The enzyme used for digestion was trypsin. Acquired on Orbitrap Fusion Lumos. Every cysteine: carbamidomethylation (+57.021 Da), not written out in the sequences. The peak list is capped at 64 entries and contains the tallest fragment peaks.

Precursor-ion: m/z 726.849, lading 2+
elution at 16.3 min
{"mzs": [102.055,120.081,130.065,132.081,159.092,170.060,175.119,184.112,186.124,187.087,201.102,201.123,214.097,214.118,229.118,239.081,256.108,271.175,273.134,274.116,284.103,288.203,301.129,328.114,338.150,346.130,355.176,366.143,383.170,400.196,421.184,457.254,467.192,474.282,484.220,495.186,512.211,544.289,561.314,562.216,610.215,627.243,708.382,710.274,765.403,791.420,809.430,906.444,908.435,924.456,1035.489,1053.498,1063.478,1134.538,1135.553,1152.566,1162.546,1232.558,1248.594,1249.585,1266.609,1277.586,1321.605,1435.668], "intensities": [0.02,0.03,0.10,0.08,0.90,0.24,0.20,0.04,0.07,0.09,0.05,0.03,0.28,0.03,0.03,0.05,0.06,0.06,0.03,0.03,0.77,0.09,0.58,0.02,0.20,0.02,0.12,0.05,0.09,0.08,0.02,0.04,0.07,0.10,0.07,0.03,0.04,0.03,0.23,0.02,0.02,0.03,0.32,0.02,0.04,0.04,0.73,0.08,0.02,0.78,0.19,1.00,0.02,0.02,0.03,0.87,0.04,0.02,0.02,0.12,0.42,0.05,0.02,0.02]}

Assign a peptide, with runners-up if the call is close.
WNVEDTFSWLR
Conf.: 99%

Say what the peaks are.
175.12: y1+ | 288.20: y2+ | 474.28: y3+ | 561.31: y4+ | 708.38: y5+ | 809.43: y6+ | 924.46: y7+ | 1053.50: y8+ | 1152.57: y9+ | 1266.61: y10+ | 301.13: b2+ | 400.20: b3+ | 271.18: y2-NH3+ | 457.25: y3-NH3+ | 544.29: y4-NH3+ | 791.42: y6-H2O+ | 906.44: y7-H2O+ | 1035.49: y8-H2O+ | 1248.59: y10-H2O+ | 1249.59: y10-NH3+ | 284.10: b2-NH3+ | 383.17: b3-NH3+ | 512.21: b4-NH3+ | 627.24: b5-NH3+ | 273.13: a2+ | 186.12: internal NV-CO | 201.12: internal VE-CO | 214.12: internal NV | 229.12: internal VE | 256.11: internal SW-H2O | 274.12: internal SW | 421.18: internal FSW | 102.06: imm. E | 120.08: imm. F | 159.09: imm. W

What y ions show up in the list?
y1, y2, y3, y4, y5, y6, y7, y8, y9 and y10.